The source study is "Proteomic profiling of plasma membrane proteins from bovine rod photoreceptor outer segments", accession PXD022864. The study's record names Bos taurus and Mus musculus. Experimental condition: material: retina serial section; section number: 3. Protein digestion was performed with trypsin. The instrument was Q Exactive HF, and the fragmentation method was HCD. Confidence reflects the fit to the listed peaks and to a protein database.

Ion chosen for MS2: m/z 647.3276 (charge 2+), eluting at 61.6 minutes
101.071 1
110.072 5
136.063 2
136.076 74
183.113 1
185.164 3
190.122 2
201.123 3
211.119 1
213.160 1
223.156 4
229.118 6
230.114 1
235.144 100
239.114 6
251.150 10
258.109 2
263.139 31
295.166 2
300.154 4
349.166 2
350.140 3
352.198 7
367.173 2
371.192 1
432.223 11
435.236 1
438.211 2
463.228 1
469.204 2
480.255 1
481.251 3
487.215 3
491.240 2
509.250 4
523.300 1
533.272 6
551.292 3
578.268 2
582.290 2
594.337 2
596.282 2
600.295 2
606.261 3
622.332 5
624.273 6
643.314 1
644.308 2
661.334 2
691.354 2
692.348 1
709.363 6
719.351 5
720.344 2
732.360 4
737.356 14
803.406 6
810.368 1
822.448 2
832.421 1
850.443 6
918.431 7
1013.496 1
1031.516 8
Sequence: YVLDAAQTHIY, near certain, 99%
PTMs: none
Formula: C60H88N14O18
Bonds covered: 8 of 10
Precursor neutral mass: 1292.641 Da
Residues the ladder does not order: Y1-V2, I10-Y11
Fragment annotation: 295.166 = y2 +IY, 432.223 = y3 +H, 533.272 = y4 +T, 661.334 = y5 +Q, 732.360 = y6 +A, 803.406 = y7 +A, 918.431 = y8 +D, 1031.516 = y9 +L, 263.139 = b2 +YV, 643.314 = y5-H2O, 644.308 = y5-NH3, 1013.496 = y9-H2O, 235.144 = a2, 185.164 = internal VL-CO, 201.123 = internal LD-CO, 211.119 = internal TH-CO, 213.160 = internal VL, 223.156 = internal HI-CO, 229.118 = internal LD, 230.114 = internal QT, 239.114 = internal TH, 251.150 = internal HI, 258.109 = internal DAA, 300.154 = internal LDA, 352.198 = internal THI, 367.173 = internal QTH, 371.192 = internal LDAA, 438.211 = internal AQTH, 480.255 = internal QTHI, 101.071 = Q immonium, 110.072 = H immonium, 136.076 = Y immonium